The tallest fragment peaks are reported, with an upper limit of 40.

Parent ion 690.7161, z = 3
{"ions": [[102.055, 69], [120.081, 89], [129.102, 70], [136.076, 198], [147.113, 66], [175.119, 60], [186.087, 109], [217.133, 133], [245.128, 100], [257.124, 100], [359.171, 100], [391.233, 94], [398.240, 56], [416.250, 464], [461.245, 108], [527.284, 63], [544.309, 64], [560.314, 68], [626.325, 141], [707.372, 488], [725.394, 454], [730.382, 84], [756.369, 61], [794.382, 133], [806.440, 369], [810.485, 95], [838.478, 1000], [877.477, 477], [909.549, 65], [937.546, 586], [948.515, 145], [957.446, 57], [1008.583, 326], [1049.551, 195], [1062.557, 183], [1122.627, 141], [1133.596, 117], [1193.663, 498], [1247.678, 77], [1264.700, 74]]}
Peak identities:
m/z 147.113: y1
m/z 416.250: y4
m/z 544.309: y5
m/z 707.372: y6
m/z 806.440: y7
m/z 877.477: y8
m/z 948.515: y9
m/z 1062.557: y10
m/z 1133.596: y11
m/z 626.325: b6
m/z 725.394: b7
m/z 838.478: b8
m/z 937.546: b9
m/z 1008.583: b10
m/z 1122.627: b11
m/z 1193.663: b12
m/z 1264.700: b13
m/z 129.102: y1-H2O
m/z 398.240: y4-H2O
m/z 527.284: y5-NH3
m/z 1247.678: b13-NH3
m/z 810.485: a8
m/z 909.549: a9
m/z 186.087: int. AN
m/z 257.124: int. ANA
m/z 136.076: Imm-Y
Peptide matches:
* SGRPLDVLVANAAVYQPTAK [99%]
PTMs: none
Error: -0.2 ppm
Share of listed intensity explained: 83%

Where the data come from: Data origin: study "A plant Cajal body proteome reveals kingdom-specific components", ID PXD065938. The sample under study is from Nicotiana benthamiana. The sample: material: leaf nuclear fractions and isolated Cajal bodies; extract: fluorescence-activated sorted nuclei and particles, crosslink reversed; method: label-free, Orbitrap Exploris 480, top20 HCD; pooled peak list. Digestion of the proteins employed trypsin. These are deconvoluted peaks, so an ion of higher charge, the precursor included, can appear at its 1+ m/z.